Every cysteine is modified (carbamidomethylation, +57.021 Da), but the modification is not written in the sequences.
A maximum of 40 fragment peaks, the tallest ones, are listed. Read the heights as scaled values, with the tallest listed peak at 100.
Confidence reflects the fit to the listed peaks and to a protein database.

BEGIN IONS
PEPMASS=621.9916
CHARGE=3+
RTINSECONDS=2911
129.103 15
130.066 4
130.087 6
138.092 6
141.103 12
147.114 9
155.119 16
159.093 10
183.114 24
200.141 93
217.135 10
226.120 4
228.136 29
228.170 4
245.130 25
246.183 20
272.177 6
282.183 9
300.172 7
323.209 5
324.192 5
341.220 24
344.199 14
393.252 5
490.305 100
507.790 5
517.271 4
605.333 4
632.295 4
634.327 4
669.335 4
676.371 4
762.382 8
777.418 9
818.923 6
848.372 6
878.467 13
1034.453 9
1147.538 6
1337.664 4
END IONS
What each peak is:
mz,ion
147.114,y1
246.183,y2
393.252,y3
490.305,y4
605.333,y5
676.371,y6
777.418,y7
878.467,y8
1337.664,y12
669.335,y12(2+)
762.382,y13(2+)
818.923,y14(2+)
228.136,b2
341.220,b3
129.103,y1-H2O
130.087,y1-NH3
228.170,y2-H2O
323.209,b3-H2O
324.192,b3-NH3
200.141,a2
217.135,internal PF-CO
245.130,internal PF
272.177,internal IW-CO
300.172,internal IW
344.199,internal PFV
159.093,immonium W
Likeliest peptide: NLIWTN[Deamidated]DKTTADPFVK
Certainty: confident
Chemical formula: C85H130N20O27 | Theoretical neutral mass: 1862.9414 Da | Precursor mass error: +6.2 ppm | Explained intensity: 80% | From protein: Synaptotagmin-12 (SYT12, Q8IV01) | Protein positions: 309-324 | Observed mass: 1862.953 Da | Order taken from the database: N1-L2, T5-K8

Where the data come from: The sample was sourced from Homo sapiens. The digest was prepared with trypsin. Fragmentation: HCD.